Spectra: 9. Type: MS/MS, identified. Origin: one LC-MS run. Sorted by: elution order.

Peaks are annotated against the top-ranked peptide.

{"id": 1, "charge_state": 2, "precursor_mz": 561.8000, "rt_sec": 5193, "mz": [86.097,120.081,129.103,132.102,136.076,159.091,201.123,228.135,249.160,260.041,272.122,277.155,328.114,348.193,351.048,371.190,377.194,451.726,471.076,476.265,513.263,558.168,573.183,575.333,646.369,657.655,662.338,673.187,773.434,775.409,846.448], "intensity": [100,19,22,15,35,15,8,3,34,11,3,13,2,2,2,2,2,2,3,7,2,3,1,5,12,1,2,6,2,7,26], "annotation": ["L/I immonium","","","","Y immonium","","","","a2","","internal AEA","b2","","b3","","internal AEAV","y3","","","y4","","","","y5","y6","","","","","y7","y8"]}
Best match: YLAEAVVAMR - 0.99
Modifications: none | Source protein: Multidrug resistance-associated protein 5 (mrp-5, G5EE72) | Position in protein: 429-438 | Measured neutral mass: 1121.585 Da

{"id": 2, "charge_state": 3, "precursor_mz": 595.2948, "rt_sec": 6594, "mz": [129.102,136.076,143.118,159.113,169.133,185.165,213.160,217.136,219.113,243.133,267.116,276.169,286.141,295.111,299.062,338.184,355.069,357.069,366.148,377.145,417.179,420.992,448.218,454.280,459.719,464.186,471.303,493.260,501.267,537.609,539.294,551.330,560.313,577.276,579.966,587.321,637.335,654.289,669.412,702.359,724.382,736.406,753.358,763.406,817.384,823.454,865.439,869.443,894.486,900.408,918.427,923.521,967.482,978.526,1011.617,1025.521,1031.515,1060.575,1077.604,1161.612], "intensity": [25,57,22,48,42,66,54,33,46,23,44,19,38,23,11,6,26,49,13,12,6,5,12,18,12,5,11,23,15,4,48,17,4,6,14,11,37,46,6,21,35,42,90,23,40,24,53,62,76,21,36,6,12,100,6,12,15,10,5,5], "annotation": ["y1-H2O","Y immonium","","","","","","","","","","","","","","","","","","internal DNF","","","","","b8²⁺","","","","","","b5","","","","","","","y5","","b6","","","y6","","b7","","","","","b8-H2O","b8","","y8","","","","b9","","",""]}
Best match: VRGPEYDTLVDNFMK - 0.90
Modifications: none | Source protein: Malic enzyme (men-1, Q9U296) | Position in protein: 254-268 | Measured neutral mass: 1782.863 Da
Apparently also in the isolation window: YMAVC[+57.0215]LLYR/2 at m/z 594.80, with 295.111 b2, 338.184 y2, 366.148 b3, 724.382 y5, 823.454 y6, 894.486 y7, 1025.521 y8

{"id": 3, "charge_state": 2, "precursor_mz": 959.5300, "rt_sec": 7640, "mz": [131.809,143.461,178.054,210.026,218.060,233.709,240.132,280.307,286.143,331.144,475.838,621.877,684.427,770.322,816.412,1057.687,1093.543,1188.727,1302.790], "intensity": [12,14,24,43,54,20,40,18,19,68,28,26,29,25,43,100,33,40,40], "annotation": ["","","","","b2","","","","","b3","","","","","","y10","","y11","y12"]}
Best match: GC[+57.0215]IVDANMSALSLVIVKK - 0.90
Modifications: carbamidomethylation on C2 | Source protein: Small ribosomal subunit protein eS6 (rps-6, Q9NEN6) | Position in protein: 99-116 | Measured neutral mass: 1917.045 Da

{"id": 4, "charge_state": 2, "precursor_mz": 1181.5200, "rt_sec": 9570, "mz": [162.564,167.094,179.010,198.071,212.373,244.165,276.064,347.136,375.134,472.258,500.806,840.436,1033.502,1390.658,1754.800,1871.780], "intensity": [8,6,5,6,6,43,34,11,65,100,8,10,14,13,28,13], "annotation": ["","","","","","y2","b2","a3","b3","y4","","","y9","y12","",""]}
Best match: C[+57.0215]DVYASEFDLEADEFVPMPK - 0.90
Modifications: carbamidomethylation on C1 | Source protein: RuvB-like 1 (ruvb-1, O17607) | Position in protein: 224-243 | Measured neutral mass: 2361.025 Da

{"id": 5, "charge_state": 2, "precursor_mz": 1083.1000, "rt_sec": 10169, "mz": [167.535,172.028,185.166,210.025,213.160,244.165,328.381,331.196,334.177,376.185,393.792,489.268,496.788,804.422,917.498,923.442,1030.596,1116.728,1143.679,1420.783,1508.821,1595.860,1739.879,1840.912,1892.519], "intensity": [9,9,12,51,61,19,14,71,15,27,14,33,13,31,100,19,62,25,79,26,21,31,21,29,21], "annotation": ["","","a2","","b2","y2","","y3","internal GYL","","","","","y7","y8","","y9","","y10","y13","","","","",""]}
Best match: VLITGSSSGGYLILSC[+57.0215]LISPK - 0.90
Modifications: carbamidomethylation on C16 | Source protein: Peptidase S9 prolyl oligopeptidase catalytic domain-containing protein (dpf-4, Q19086) | Position in protein: 483-503 | Measured neutral mass: 2164.185 Da

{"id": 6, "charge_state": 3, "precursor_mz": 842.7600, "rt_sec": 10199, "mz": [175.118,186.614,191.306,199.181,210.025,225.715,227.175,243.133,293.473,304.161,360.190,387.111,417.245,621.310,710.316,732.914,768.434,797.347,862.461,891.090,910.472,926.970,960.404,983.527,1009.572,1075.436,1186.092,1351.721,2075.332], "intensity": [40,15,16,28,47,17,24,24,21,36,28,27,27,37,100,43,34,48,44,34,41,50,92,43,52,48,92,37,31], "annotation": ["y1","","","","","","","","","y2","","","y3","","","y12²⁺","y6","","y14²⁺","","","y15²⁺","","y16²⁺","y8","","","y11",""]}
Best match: GVSDSDLEQMLENVQLTHILER - 0.90
Modifications: none | Source protein: Peroxisomal Membrane Protein related (pmp-2, Q18598) | Position in protein: 538-559 | Measured neutral mass: 2525.258 Da

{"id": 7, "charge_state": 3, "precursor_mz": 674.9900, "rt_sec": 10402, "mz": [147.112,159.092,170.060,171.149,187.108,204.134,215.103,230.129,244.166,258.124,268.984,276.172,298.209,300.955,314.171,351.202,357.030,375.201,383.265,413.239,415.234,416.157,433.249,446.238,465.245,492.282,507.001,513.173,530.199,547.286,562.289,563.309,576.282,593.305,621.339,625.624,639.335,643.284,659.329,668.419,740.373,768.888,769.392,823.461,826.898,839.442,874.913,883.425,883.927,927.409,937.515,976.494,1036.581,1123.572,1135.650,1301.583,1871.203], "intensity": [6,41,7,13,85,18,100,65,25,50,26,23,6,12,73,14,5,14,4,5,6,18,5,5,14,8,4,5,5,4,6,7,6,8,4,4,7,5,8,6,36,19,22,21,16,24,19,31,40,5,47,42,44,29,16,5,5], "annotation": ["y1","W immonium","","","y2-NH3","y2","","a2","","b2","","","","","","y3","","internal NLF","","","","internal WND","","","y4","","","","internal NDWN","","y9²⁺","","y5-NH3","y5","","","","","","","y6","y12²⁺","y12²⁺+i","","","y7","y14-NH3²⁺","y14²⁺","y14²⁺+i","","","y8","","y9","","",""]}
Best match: AWNDWNLFHVFQNFGK - 0.99
Modifications: none | Source protein: Embryonic developmental protein tofu-6 (tofu-6, Q09293) | Position in protein: 23-38 | Measured neutral mass: 2021.948 Da

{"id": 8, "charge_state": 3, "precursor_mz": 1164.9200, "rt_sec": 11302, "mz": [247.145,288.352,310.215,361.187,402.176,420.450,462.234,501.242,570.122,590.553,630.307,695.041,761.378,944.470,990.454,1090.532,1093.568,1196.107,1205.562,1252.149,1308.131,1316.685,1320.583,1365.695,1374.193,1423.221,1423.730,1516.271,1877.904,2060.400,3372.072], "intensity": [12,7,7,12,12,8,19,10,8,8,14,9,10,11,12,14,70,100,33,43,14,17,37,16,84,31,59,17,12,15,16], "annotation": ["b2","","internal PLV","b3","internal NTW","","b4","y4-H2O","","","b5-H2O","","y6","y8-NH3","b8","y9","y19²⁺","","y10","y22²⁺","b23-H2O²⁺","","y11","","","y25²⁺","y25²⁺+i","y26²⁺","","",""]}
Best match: FVNTWVDQIGFPLVSVEKLDDETVELSQER - 0.90
Modifications: none | Source protein: Aminopeptidase-like protein AC3.5 (AC3.5, Q17405) | Position in protein: 645-674 | Measured neutral mass: 3491.738 Da

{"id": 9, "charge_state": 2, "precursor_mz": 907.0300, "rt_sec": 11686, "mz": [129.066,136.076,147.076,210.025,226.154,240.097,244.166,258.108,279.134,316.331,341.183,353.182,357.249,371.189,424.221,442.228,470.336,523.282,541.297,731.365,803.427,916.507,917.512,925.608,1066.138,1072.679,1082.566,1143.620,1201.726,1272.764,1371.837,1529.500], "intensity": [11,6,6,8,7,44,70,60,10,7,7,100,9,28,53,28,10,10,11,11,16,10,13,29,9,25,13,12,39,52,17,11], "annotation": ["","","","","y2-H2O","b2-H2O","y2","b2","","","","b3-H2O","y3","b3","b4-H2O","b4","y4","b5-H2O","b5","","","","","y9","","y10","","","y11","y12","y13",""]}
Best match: EQLAVAEFASALLIIPK - 0.99
Modifications: none | Source protein: T-complex protein 1 subunit alpha (cct-1, P41988) | Position in protein: 437-453 | Measured neutral mass: 1812.045 Da

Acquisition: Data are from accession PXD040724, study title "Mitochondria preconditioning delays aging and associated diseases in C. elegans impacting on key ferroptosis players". Derived from Caenorhabditis elegans. Recorded for this sample: material: whole worms; extract: tryptic digest of worm lysate. Proteins were cut into peptides with trypsin. Acquisition was done on Q Exactive.